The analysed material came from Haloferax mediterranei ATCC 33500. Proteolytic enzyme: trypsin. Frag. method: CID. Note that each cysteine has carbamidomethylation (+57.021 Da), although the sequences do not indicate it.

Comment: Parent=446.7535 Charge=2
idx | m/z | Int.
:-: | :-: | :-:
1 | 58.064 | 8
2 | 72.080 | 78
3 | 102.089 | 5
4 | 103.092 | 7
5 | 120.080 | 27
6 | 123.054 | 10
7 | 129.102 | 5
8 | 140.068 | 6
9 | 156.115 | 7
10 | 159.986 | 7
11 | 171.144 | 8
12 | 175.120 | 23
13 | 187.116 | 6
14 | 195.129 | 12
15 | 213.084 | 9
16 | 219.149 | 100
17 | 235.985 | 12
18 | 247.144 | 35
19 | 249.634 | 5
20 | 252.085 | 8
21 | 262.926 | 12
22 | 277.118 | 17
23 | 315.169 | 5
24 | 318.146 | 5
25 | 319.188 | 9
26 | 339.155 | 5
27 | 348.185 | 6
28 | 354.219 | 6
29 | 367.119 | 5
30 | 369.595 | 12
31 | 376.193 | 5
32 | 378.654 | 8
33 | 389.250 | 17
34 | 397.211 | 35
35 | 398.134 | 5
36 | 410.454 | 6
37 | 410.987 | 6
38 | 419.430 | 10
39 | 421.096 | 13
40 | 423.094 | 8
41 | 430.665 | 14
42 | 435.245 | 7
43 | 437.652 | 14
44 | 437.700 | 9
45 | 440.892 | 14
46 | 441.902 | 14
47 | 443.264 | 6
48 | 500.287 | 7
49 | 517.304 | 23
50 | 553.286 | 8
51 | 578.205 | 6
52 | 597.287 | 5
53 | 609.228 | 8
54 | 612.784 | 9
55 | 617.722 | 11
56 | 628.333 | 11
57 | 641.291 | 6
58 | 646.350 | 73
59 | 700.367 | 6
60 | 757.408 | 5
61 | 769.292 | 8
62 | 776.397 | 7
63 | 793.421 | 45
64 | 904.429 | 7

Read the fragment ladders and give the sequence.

Neutral mass 891.492 Da (precursor m/z 446.7535, 2+).

Beginning at water plus a proton (19.018), read the y ions from the C-terminus:
y1 175.120: +156.102 = R
y3 389.250: +214.130 = a gap, perhaps L/I + T
y4 517.304: +128.054 = Q
y5 646.350: +129.046 = E
y6 793.421: +147.071 = F
Intact peptide (MH+) less the final y ion: 99.08 = V

b ladder, starting at 1.007 for a proton, read from the N-terminus:
b2 247.144: +246.137 = a gap, perhaps F + V
b3 376.193: +129.049 = E

These singly charged ions give only part of the sequence: VFEQ[214.130 Da]R.

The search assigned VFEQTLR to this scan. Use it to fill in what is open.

TL weighs 214.132, for the gap of 214.130.
The peptide's calculated mass is 891.481 Da.

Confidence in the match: 90%
Ion assignments:
a2+: 219.149
imm. V: 72.080
y5+: 646.350
y6+: 793.421
y6++: 397.211
b2+: 247.144
imm. F: 120.080
y4+: 517.304
y1+: 175.120
y3+: 389.250
int(FE): 277.118
y5-H2O+: 628.333
y4-NH3+: 500.287
y6-NH3+: 776.397
b6-H2O+: 700.367
a3+: 348.185
y5-NH3++: 315.169
b3+: 376.193